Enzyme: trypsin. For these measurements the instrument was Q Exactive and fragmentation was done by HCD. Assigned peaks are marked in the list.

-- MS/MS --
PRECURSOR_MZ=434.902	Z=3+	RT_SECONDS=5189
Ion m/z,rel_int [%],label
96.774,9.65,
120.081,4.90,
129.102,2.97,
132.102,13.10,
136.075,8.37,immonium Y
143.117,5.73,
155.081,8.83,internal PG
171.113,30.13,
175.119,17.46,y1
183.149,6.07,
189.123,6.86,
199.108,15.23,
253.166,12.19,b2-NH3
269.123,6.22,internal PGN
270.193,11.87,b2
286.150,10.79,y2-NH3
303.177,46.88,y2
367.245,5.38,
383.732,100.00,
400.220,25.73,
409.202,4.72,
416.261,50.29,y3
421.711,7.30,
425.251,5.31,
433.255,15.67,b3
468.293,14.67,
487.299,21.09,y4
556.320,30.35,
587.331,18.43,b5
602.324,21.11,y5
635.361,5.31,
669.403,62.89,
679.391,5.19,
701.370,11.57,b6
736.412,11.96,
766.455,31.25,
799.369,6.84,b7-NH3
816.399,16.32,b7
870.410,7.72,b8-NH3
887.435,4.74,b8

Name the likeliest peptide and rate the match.
1. LRYPGNDAIQR (prob. 99%)

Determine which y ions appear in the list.
y1, y2, y3, y4 and y5.

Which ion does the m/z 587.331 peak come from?
m/z 587.331 is assigned as b5, that is, the first 5 residues (LRYPG), charge 1+.

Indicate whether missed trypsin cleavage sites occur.
1 missed, following R2.

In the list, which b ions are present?
b2, b3, b5, b6, b7 and b8.